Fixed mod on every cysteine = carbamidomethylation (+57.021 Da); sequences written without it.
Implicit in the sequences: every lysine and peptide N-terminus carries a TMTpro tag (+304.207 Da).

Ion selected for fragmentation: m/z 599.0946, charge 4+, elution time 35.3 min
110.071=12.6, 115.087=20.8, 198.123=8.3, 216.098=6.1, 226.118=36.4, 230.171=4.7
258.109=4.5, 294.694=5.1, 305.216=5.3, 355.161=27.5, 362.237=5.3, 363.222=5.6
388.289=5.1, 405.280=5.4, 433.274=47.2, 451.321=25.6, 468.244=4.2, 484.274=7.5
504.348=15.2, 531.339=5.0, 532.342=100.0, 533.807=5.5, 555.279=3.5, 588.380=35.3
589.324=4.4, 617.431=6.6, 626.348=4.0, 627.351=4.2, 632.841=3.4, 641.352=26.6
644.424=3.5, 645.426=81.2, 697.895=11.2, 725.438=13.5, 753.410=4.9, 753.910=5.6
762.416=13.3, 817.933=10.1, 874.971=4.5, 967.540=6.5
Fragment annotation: 451.321 y1, 588.380 y2, 294.694 y2^2, 725.438 y3, 363.222 y3^2, 967.540 y5, 484.274 y5^2, 533.807 y6^2, 641.352 y8^2, 697.895 y9^2, 762.416 y10^2, 874.971 y12^2, 362.237 b1, 433.274 b2, 532.342 b3, 645.426 b4, 589.324 y7-NH3^2, 632.841 y8-NH3^2, 753.410 y10-H2O^2, 753.910 y10-NH3^2, 817.933 y11-NH3^2, 405.280 a2, 504.348 a3, 617.431 a4, 198.123 internal PQ-CO, 216.098 internal SQ, 226.118 internal PQ, 258.109 internal QE, 355.161 internal PQE, 468.244 internal LPQE, 555.279 internal PQEIS, 110.071 immonium H, 305.216 tag ion
Candidate: GAVLPQEISQVNQHHK
Est. probability: 0.99
Mods: only the fixed ones | Theoretical neutral mass: 2392.3472 Da | Precursor error: +0.9 ppm | Matched intensity: 92% | Residues the ladder does not order: P5-Q6, S9-Q10, N12-Q13

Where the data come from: The sample was sourced from Homo sapiens. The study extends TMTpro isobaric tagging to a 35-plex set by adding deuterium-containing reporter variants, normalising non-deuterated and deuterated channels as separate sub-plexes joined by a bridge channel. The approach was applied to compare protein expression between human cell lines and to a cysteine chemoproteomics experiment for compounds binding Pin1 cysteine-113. Recorded for this sample: material: cells. The protease here was trypsin. Fragmentation method: HCD.